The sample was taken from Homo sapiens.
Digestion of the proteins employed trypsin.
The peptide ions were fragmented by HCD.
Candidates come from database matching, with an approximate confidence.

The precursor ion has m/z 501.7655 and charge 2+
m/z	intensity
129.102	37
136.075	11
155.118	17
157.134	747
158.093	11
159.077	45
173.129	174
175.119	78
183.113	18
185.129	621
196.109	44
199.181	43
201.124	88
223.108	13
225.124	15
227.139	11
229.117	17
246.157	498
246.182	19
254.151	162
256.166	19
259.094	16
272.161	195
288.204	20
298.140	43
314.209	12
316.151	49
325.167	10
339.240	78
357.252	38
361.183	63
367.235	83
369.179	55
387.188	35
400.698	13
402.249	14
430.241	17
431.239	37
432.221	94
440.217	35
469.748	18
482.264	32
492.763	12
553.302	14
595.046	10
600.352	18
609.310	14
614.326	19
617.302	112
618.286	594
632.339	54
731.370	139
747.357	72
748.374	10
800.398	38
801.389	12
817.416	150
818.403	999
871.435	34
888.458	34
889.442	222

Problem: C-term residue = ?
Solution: Arginine, R.

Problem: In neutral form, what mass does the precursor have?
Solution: Applying (m/z − 1.00728) × 2 yields 1001.516 Da.

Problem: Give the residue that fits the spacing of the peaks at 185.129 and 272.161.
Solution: The residue mass of serine (S) is 87.032, which matches the gap of 87.032.

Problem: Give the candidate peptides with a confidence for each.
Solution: IASLDAAN[Deamidated]AR
P(correct): 0.99

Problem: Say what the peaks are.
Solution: [(818.403, "y8"), (157.134, "a2"), (185.129, "b2"), (618.286, "y6"), (246.157, "y2"), (889.442, "y9"), (272.161, "b3"), (173.129, "int SL-CO"), (254.151, "b3-H2O"), (731.370, "y7"), (432.221, "y4"), (201.124, "int SL"), (367.235, "b4-H2O"), (175.119, "y1"), (361.183, "y3"), (316.151, "int SLD"), (159.077, "int AS"), (298.140, "int SLD-H2O"), (800.398, "y8-H2O"), (387.188, "int ASLD"), (871.435, "y9-H2O"), (482.264, "b5-H2O"), (183.113, "int SL-H2O"), (229.117, "int LD"), (553.302, "b6-H2O"), (400.698, "y8-H2O++"), (492.763, "prec-H2O++"), (158.093, "y1-NH3")]

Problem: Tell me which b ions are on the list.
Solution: b2 and b3.

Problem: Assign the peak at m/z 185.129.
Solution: m/z 185.129 is assigned as b2, that is, the first 2 residues (IA), charge 1+.